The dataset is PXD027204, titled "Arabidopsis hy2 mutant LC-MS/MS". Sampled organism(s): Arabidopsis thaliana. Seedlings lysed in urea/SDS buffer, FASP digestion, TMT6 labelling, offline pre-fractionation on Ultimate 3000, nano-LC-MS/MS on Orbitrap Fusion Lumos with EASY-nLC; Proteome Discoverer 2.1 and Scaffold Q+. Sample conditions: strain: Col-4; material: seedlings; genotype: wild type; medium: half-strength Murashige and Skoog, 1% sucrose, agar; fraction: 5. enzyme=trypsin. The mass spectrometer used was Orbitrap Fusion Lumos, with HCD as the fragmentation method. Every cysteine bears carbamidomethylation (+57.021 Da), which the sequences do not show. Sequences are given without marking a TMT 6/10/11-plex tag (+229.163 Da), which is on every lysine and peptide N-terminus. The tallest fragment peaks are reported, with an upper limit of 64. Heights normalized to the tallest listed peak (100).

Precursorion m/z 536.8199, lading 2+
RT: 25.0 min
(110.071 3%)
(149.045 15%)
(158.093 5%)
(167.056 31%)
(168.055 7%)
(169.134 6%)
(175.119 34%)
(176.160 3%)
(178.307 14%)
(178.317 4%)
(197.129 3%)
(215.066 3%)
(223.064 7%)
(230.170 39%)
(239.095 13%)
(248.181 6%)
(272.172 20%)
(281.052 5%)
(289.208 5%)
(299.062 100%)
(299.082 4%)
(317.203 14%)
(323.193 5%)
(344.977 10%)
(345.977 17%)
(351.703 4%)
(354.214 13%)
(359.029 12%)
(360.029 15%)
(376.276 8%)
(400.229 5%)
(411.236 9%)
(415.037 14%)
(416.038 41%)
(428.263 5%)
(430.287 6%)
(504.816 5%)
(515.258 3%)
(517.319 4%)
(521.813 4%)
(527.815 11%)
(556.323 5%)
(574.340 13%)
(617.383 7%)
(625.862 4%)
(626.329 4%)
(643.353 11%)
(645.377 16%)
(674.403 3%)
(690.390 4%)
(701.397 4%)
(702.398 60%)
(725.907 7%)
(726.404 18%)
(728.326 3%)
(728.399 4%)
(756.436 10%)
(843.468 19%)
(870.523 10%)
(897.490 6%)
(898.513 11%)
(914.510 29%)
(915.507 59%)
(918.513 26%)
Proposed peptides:
1. SLSGAGPVR | near certain, 99%
Chemical formula: C43[13C]4H82N13[15N]O14; Precursor error: +1.2 ppm; Bonds covered: 7 of 8; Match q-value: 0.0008; Termini: one end was not made by the enzyme; Stretches of unproven order: P7-V8
What each peak is: b6 = 702.398, intact tag = 230.170, y1 = 175.119, b5 = 645.377, b1 = 317.203, y3-NH3 = 354.214, b4 = 574.340, precursor-H2O 2+ = 527.815, y7 = 643.353, b8 = 898.513, y8 = 756.436, a8 = 870.523, y4-NH3 = 411.236, a5 = 617.383, b2 = 430.287, y4 = 428.263, y1-NH3 = 158.093, y6 = 556.323, a1 = 289.208, b3 = 517.319, y7-NH3 = 626.329, a6 = 674.403